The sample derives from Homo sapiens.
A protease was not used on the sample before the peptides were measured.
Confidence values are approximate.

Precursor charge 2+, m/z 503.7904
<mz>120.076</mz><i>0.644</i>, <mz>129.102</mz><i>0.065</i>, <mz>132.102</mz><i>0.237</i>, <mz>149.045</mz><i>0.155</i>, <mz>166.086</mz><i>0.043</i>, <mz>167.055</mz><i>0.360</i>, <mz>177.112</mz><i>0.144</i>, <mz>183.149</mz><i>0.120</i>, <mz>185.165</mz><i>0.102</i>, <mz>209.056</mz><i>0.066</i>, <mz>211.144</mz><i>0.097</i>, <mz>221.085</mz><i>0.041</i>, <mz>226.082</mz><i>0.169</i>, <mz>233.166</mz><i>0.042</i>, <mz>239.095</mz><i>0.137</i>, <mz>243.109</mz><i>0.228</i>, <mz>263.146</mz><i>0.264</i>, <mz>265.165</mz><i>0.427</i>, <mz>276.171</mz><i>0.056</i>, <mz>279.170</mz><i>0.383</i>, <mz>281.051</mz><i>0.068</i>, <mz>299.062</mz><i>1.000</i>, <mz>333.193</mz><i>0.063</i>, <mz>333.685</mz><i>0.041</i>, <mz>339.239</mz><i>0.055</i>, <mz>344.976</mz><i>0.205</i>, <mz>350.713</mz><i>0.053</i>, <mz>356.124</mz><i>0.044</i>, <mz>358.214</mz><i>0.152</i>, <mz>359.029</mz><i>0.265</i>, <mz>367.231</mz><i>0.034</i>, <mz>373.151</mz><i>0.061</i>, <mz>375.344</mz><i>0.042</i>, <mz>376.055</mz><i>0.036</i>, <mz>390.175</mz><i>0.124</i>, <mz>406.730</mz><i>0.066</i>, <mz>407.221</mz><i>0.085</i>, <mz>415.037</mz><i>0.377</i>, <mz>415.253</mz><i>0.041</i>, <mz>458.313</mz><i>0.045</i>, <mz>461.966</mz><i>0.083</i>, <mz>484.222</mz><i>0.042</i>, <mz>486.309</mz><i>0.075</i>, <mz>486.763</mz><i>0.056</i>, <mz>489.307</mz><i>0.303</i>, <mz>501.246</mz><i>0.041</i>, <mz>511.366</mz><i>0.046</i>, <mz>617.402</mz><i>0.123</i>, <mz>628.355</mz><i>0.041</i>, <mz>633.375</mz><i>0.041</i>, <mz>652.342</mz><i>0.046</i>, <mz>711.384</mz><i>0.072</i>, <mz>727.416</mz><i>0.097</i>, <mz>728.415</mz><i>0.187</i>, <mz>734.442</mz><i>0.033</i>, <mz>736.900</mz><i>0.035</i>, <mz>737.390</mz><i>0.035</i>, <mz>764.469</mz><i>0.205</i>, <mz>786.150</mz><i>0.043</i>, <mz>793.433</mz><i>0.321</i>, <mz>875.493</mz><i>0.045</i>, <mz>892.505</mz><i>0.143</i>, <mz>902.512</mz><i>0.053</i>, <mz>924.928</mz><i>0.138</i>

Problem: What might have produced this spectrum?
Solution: NQFKPIFL
Estimated probability: 0.98

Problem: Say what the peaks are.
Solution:
- 132.102: y1
- 226.082: b2-NH3
- 243.109: b2
- 279.170: y2
- 339.239: internal-KPI
- 358.214: internal-PIF
- 373.151: b3-NH3
- 390.175: b3
- 486.309: internal-FKPI
- 489.307: y4
- 501.246: b4-NH3
- 617.402: y5
- 711.384: b6-NH3
- 728.415: b6
- 764.469: y6